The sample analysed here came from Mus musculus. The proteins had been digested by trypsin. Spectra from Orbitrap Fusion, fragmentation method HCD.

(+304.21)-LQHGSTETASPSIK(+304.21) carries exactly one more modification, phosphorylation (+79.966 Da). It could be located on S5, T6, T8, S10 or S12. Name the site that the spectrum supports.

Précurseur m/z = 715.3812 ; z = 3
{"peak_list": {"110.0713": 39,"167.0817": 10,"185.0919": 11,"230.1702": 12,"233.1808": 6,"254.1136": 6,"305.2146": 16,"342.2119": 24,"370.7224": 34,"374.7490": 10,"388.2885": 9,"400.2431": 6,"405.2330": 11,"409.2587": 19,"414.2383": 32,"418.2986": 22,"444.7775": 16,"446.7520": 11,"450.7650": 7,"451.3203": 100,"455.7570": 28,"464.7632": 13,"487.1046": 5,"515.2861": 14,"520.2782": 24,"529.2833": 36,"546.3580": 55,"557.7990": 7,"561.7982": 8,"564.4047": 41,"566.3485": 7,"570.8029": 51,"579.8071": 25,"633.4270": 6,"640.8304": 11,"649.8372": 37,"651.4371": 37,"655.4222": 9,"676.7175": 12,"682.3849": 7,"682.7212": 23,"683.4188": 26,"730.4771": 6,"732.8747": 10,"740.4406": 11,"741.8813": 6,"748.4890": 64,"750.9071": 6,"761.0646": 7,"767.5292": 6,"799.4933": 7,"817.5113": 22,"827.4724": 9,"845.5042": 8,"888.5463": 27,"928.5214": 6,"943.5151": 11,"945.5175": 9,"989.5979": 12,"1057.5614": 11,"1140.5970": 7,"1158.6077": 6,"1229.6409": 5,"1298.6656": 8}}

(+304.21)-LQHGSTETAS(+79.97)PSIK(+304.21), with S10 as the site. Judged by b8 2+ at 579.8071, b8 at 1158.6077 and b9 at 1229.6409, the fit is to S10 and not to T8. Localization to S10 is in line with y4 2+ at 374.7490, y3 at 651.4371 and y4 at 748.4890; localization to S12 is not. S10, not T6, is consistent with b6 2+ at 464.7632, b7 2+ at 529.2833 and b8 2+ at 579.8071.

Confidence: secure
Ion assignments: 110.0713 (imm H) | 167.0817 (PS-H2O internal) | 185.0919 (PS internal) | 305.2146 (intact tag) | 342.2119 (b3 2+) | 370.7224 (b4 2+) | 374.7490 (y4 2+) | 405.2330 (b5-H2O 2+) | 409.2587 (y5-H3PO4 2+) | 414.2383 (b5 2+) | 418.2986 (b1) | 444.7775 (y6-H3PO4 2+) | 451.3203 (y1) | 455.7570 (b6-H2O 2+) | 464.7632 (b6 2+) | 520.2782 (b7-H2O 2+) | 529.2833 (b7 2+) | 546.3580 (b2) | 564.4047 (y2) | 570.8029 (b8-H2O 2+) | 579.8071 (b8 2+) | 633.4270 (y3-H2O) | 649.8372 (b10-H3PO4 2+) | 651.4371 (y3) | 655.4222 (a3) | 682.7212 (p-H3PO4 3+) | 683.4188 (b3) | 730.4771 (y4-H2O) | 740.4406 (b4) | 741.8813 (b12-H3PO4 2+) | 748.4890 (y4) | 750.9071 (y12-H3PO4 2+) | 817.5113 (y5-H3PO4) | 827.4724 (b5) | 888.5463 (y6-H3PO4) | 928.5214 (b6) | 989.5979 (y7-H3PO4) | 1057.5614 (b7) | 1140.5970 (b8-H2O) | 1158.6077 (b8) | 1229.6409 (b9) | 1298.6656 (b10-H3PO4)